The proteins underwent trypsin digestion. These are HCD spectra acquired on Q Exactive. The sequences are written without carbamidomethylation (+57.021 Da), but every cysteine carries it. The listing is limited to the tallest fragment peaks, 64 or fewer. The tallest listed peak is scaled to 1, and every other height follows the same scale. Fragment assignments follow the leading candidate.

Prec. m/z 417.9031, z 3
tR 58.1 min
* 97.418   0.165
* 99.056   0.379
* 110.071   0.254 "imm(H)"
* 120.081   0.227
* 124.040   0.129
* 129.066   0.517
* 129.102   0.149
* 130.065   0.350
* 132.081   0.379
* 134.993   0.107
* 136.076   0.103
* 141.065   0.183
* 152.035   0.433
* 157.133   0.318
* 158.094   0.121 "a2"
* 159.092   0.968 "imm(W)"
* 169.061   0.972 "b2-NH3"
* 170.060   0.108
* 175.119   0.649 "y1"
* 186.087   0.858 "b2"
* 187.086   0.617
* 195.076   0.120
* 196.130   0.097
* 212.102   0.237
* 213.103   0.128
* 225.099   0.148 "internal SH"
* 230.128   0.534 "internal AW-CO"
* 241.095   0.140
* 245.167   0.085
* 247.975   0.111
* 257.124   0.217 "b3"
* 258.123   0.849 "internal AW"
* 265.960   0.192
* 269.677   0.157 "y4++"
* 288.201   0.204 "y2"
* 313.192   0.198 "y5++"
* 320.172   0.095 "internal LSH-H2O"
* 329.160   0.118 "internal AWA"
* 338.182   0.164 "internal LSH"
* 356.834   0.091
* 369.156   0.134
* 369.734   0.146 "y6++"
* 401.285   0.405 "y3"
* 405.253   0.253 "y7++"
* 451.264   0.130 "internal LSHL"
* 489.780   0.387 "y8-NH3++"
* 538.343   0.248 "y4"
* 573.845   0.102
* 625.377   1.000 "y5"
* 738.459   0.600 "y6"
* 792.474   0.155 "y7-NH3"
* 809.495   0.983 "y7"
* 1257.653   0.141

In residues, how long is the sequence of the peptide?
11 residues long.

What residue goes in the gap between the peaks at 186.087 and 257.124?
The gap is 71.037, which matches alanine (A), residue mass 71.037.

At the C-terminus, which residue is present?
R (arginine).

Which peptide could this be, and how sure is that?
GQAWALSHLLR [very high, 99%]

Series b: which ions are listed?
b2 and b3.

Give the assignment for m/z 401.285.
That's y3 at m/z 401.285, in other words the last 3 residues (LLR), charge 1+.